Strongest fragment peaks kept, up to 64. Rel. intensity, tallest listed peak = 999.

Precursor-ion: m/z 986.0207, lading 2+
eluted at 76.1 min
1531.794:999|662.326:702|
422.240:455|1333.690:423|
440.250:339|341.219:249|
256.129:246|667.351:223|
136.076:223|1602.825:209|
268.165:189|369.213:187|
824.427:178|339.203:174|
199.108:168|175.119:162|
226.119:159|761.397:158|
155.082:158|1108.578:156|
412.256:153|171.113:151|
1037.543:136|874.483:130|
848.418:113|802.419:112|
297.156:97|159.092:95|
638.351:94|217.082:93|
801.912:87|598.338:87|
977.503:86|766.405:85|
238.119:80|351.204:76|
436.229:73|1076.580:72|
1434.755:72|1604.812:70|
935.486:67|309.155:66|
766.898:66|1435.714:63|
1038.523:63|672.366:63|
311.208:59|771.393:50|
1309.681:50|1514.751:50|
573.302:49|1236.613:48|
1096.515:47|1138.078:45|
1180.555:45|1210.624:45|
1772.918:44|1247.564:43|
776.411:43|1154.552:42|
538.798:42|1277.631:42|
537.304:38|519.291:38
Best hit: TPGLAPTPQAYLVPENFR, probability 0.99
Mods: none | Molecular formula: C91H139N23O26 | Explained intensity: 82% | Protein's organism: Mus musculus | Observed mass: 1970.027 Da
What each peak is:
175.119,y1+ +R
436.229,y3+ +NF
662.326,y5+ +PE
761.397,y6+ +V
874.483,y7+ +L
1037.543,y8+ +Y
1108.578,y9+ +A
1333.690,y11+ +PQ
667.351,y11++
1434.755,y12+ +T
1531.794,y13+ +P
766.405,y13++
1602.825,y14+ +A
801.912,y14++
1772.918,y16+ +GL
935.486,y17++ +P
199.108,b2+ +TP
256.129,b3+ +G
369.213,b4+ +L
440.250,b5+ +A
537.304,b6+ +P
638.351,b7+ +T
1514.751,y13-NH3+
238.119,b3-H2O+
351.204,b4-H2O+
422.240,b5-H2O+
519.291,b6-H2O+
171.113,a2+
341.219,a4+
412.256,a5+
977.503,p-NH3++
155.082,int PG
226.119,int PQ
268.165,int PGL
297.156,int PQA
339.203,int PGLA
573.302,int PQAYL
136.076,immonium Y
802.419,y14++ 13C

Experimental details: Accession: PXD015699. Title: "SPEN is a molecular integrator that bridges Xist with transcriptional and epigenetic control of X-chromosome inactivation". The sample originates from Mus musculus. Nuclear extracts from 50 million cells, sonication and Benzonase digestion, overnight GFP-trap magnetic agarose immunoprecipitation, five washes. The sample: material: nuclear extract; extract: GFP-trap immunoprecipitate. The protease here was trypsin. The measurements used Q Exactive HF-X as the mass spectrometer and HCD for fragmentation.